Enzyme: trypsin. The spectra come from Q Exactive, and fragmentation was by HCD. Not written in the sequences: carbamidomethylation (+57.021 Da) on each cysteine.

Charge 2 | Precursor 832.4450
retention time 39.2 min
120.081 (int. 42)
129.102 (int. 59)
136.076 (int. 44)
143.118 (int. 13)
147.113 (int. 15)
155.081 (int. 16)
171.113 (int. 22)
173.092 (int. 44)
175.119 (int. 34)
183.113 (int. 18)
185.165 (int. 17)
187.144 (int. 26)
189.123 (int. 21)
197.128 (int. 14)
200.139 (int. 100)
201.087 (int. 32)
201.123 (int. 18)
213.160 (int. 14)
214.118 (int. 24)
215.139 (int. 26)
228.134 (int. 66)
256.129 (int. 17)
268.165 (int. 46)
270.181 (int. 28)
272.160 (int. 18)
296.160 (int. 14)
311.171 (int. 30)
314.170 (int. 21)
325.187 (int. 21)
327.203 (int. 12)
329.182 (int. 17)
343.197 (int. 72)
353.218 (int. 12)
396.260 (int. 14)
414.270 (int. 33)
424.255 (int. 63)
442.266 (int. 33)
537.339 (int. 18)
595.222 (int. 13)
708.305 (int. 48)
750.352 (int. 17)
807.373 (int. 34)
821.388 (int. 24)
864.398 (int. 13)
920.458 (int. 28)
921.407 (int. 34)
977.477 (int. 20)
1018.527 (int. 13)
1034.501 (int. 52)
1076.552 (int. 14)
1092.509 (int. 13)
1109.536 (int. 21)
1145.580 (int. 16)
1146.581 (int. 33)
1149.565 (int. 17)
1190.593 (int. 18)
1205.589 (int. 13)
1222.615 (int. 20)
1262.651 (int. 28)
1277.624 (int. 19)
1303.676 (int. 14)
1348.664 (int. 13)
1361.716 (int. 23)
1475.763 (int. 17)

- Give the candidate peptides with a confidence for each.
  ATIGVIGNGDHNLVNIG, probability 99%

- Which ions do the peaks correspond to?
  155.081 → b2-18
171.113 → y2-18
173.092 → b2
189.123 → y2
268.165 → b3-18
270.181 → internal IGV
272.160 → internal TIG
325.187 → b4-18
327.203 → internal NLV
343.197 → b4
414.270 → a5
424.255 → b5-18
442.266 → b5
537.339 → b6-18
920.458 → y9-18
1034.501 → y10-18
1092.509 → y11-17
1109.536 → y11
1149.565 → b12
1205.589 → y12-17
1222.615 → y12
1262.651 → b13
1303.676 → y13-18
1361.716 → b14
1475.763 → b15

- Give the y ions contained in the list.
  y2, y11 and y12.

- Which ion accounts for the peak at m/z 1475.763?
  The annotation at m/z 1475.763 is b15, which stands for the first 15 residues (ATIGVIGNGDHNLVN), charge 1+.